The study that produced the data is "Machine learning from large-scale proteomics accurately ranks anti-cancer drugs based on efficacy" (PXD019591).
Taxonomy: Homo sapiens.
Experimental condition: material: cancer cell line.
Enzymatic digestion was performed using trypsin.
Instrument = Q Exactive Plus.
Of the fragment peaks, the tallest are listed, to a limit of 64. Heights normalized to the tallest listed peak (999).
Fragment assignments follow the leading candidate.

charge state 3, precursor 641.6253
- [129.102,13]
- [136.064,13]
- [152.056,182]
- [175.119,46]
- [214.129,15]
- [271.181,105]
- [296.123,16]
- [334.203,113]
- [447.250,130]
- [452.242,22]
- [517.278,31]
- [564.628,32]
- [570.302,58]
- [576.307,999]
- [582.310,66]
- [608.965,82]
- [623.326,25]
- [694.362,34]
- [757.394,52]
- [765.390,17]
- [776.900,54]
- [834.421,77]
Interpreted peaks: 447.25 = y8-H3PO4^2; 334.20 = y6-H3PO4^2; 271.18 = y4^2; 608.97 = p-H3PO4^3; 834.42 = b10-H3PO4; 175.12 = y1; 694.36 = b8; 623.33 = b7; 214.13 = b2
Candidate peptides: {"GRGPSPAAAS(ph)PEGS(ph)PLRR": "strong"}
Mods: phosphorylation on S10 and phosphorylation on S14 | Formula: C73H125N27O30P2 | Theoretical neutral mass: 1921.8561 Da | Precursor mass error: -1.0 ppm | Explained intensity: 29% | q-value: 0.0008 | Precursor neutral mass: 1921.854 Da